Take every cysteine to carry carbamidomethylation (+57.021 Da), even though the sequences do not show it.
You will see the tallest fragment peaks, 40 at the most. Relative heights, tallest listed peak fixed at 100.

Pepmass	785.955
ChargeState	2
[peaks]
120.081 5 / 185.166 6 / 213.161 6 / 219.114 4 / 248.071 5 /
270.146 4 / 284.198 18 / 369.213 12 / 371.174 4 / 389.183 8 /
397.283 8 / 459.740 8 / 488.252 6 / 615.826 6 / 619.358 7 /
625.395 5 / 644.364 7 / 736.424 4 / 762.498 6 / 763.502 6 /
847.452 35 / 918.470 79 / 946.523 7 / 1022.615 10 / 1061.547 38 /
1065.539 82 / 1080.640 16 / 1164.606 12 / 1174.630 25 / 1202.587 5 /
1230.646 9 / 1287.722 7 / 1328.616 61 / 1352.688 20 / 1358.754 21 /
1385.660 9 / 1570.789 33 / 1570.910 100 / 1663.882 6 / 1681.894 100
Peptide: VLALLDVPDK(+8)SQEK(+8)
How sure: secure, 99%
Formula: C57[13C]12H119N13[15N]4O23
Monoisotopic mass: 1569.8949 Da
Matched intensity: 34%
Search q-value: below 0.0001
Protein match: Golgi-resident adenosine 3',5'-bisphosphate 3'-phosphatase (BPNT2, Q9NX62)
Protein positions: 273-286
Species: Homo sapiens
Observed mass: 1569.895 Da
Peak labels:
185.166: a2
213.161: b2
284.198: b3
397.283: b4
625.395: b6
736.424: y13++
847.452: y7
946.523: y8
1061.547: y9
1174.630: y10
1358.754: y12
1570.910: parent

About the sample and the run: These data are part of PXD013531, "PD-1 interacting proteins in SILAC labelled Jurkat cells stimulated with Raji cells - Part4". The sample originates from Homo sapiens. Sample conditions: strain: Jurkat T cells with heavy-labelled Raji B cells; material: PD-1-OST affinity-purified complexes from cell lysate; extract: Strep-Tactin affinity purification. For digestion, trypsin was used. Instrument for these spectra: Orbitrap Fusion Lumos. Multiply charged fragments may be listed at their singly charged m/z, since the data were charge-deconvoluted.